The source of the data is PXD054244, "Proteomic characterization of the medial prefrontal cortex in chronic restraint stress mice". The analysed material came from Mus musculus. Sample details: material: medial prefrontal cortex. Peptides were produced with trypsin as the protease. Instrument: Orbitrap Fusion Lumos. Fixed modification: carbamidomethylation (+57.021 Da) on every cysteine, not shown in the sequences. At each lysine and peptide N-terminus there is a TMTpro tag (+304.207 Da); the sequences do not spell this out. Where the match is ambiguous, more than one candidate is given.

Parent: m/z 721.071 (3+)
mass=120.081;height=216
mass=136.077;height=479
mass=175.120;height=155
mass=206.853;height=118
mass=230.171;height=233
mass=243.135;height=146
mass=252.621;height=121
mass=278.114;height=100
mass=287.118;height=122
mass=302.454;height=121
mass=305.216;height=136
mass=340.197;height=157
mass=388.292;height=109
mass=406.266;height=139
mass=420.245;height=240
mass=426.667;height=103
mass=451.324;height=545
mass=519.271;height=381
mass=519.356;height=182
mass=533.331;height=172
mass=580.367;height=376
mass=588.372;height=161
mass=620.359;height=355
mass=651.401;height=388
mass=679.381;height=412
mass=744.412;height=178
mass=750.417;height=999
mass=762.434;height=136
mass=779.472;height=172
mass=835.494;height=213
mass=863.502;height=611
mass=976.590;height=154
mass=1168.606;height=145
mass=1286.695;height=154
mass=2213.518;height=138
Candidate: TICAILENYQAEK
Assignment confidence: high, 99%
Modifications: only the fixed ones
Molecular formula: C83[13C]14H159N19[15N]4O29S
Calculated monoisotopic mass: 2160.1746 Da
Backbone bonds with an ion: 10 of 12
Source protein: Serine--tRNA ligase, cytoplasmic (Sars1, P26638)
Organism: Mus musculus
Measured neutral mass: 2160.191 Da
Peaks accounted for: 750.417: b(4), 863.502: b(5), 451.324: y(1), 136.077: imm(Y), 679.381: b(3), 651.401: y(3), 580.367: y(2), 519.356: b(2), 779.472: y(4), 976.590: b(6), 243.135: int LE, 1168.606: y(7)-NH3, 406.266: b(1), 305.216: cleaved tag, 762.434: y(4)-NH3, 278.114: int NY